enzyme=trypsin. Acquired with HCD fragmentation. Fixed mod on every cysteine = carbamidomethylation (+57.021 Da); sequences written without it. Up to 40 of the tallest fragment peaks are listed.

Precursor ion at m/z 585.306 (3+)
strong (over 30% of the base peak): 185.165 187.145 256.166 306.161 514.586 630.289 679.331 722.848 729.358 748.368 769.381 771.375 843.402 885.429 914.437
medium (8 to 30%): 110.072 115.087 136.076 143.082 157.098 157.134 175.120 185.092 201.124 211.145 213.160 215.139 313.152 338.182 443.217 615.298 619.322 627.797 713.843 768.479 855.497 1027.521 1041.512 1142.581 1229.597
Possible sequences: {"IVPSGASTGVHEALEMR": "90%"}
Monoisotopic mass: 1752.8829 Da; Intensity explained: 53%; Cleavages seen: 10 of 16; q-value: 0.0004; Protein: Enolase 1 (ENO1, P00924); Species: Saccharomyces cerevisiae; Measured neutral mass: 1752.896 Da; Cleavage: one end was not made by the enzyme; Order not shown by the fragments: I1-V2, G5-A6, S7-T8, G9-V10, A13-E15
Assignments: 175.120 y1; 306.161 y2; 619.322 y5; 748.368 y6; 885.429 y7; 443.217 y7^2+; 1041.512 y9; 1229.597 y11; 615.298 y11^2+; 679.331 y13^2+; 722.848 y14^2+; 771.375 y15^2+; 514.586 y15^3+; 213.160 b2; 713.843 y14-H2O^2+; 185.165 a2; 157.098 int(GV); 185.092 int(PS); 313.152 int(PSGA); 110.072 imm. H